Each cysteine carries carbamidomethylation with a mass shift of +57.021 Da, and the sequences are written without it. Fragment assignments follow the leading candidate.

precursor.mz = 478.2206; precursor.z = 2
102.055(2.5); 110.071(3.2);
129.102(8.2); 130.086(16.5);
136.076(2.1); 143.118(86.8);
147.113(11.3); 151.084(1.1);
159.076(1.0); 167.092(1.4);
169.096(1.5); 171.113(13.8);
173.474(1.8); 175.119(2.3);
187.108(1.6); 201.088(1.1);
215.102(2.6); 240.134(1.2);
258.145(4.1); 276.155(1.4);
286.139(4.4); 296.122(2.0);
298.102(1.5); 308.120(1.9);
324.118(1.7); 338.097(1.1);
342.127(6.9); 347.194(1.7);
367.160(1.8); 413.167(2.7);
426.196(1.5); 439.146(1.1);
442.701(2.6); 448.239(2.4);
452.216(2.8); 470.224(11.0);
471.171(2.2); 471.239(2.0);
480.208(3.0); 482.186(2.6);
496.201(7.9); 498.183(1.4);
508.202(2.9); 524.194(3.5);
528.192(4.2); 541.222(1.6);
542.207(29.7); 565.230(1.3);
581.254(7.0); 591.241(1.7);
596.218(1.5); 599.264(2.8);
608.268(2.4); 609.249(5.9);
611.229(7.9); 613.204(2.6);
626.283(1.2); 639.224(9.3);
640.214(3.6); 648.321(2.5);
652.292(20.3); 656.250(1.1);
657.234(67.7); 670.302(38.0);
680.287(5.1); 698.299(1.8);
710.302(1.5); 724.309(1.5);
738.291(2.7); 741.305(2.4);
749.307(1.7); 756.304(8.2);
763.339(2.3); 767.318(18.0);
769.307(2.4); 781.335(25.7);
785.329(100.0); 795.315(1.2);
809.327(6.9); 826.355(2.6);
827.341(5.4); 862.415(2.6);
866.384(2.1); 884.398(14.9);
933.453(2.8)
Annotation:
102.055 → imm. E
129.102 → y1-H2O
130.086 → y1-NH3
143.118 → a2
147.113 → y1
171.113 → b2
187.108 → internal VD-CO
201.088 → internal AE
215.102 → internal VD
258.145 → a3
276.155 → y2
286.139 → b3
324.118 → internal AE[+21.9819]T
338.097 → internal DAE[+21.9819]
347.194 → y3
439.146 → internal DAE[+21.9819]T
442.701 → y8(2+)
448.239 → y4
480.208 → a5
508.202 → b5
581.254 → y5-H2O
591.241 → b6-H2O
599.264 → y5
609.249 → b6
652.292 → y6-H2O
670.302 → y6
680.287 → b7
767.318 → y7-H2O
781.335 → a8
785.329 → y7
809.327 → b8
866.384 → y8-H2O
884.398 → y8
Plausible peptides:
#1 AVDAETAEK, carrying a sodium ion in place of a proton (+21.982 Da) at an undetermined site 90%
Observed mass: 954.427 Da

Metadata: The sample originates from Homo sapiens. Sample details: strain: MCF-7; material: cells; health: breast cancer cell line; extract: anti-Flag affinity purification. The proteins had been digested by trypsin. Instrument: Q Exactive; fragmentation: HCD.